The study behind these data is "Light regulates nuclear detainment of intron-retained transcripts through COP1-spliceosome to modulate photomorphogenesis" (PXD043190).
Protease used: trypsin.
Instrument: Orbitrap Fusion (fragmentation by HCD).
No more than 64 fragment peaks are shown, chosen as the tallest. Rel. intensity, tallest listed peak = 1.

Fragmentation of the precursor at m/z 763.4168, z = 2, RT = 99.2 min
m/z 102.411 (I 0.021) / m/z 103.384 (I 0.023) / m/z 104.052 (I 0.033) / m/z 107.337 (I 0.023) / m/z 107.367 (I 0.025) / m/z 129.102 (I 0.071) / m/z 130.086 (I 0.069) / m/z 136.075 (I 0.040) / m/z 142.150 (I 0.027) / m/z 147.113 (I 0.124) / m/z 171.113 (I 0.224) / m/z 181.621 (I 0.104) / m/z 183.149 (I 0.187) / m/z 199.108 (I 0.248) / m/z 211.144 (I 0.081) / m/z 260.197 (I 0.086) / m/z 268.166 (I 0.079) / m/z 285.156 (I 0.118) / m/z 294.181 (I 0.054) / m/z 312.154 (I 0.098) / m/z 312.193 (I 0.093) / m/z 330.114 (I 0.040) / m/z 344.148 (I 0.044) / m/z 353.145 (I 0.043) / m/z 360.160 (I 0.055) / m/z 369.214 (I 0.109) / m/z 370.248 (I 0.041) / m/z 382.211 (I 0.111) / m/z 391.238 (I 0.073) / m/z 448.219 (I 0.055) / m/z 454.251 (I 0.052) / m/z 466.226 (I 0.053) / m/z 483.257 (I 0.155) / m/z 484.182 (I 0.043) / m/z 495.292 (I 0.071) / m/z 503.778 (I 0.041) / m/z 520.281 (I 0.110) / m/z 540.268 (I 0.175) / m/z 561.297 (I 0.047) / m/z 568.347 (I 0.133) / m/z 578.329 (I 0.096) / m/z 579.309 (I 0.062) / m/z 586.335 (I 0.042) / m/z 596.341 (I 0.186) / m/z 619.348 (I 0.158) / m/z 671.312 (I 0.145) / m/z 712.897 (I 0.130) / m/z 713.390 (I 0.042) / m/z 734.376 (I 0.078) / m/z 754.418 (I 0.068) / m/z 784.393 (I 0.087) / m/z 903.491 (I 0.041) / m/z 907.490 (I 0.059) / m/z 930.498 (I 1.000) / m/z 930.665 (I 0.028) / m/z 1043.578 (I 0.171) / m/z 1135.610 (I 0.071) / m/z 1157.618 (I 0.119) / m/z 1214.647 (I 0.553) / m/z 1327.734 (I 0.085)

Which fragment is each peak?
930.498 (y(8)) | 1214.647 (y(11)) | 199.108 (b(2)) | 171.113 (a(2)) | 183.149 (internal PI-CO) | 596.341 (b(6)) | 540.268 (internal PVDVE) | 1043.578 (y(9)) | 619.348 (y(5)) | 483.257 (b(5)) | 671.312 (internal PVDVEM) | 568.347 (a(6)) | 712.897 (y(13) 2+) | 147.113 (y(1)) | 1157.618 (y(10)) | 285.156 (internal IGN) | 382.211 (internal PIGN) | 520.281 (y(4)) | 369.214 (b(4)) | 312.154 (internal PVD) | 578.329 (b(6)-H2O) | 312.193 (b(3)) | 260.197 (y(2)) | 1327.734 (y(12)) | 211.144 (internal PI) | 268.166 (internal PIG) | 734.376 (y(6)) | 391.238 (y(3)) | 495.292 (internal PIGNL) | 1135.610 (b(11)) | 129.102 (y(1)-H2O) | 130.086 (y(1)-NH3) | 754.418 (precursor-H2O 2+) | 907.490 (b(9)) | 360.160 (internal VEM) | 294.181 (b(3)-H2O) | 466.226 (b(5)-NH3) | 344.148 (internal DVE) | 104.052 (Imm-M)

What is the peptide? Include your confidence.
TPIGNLPVDVEMIK [0.99]

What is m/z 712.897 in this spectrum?
The m/z 712.897 peak is y(13) 2+, meaning the last 13 residues (PIGNLPVDVEMIK), charge 2+.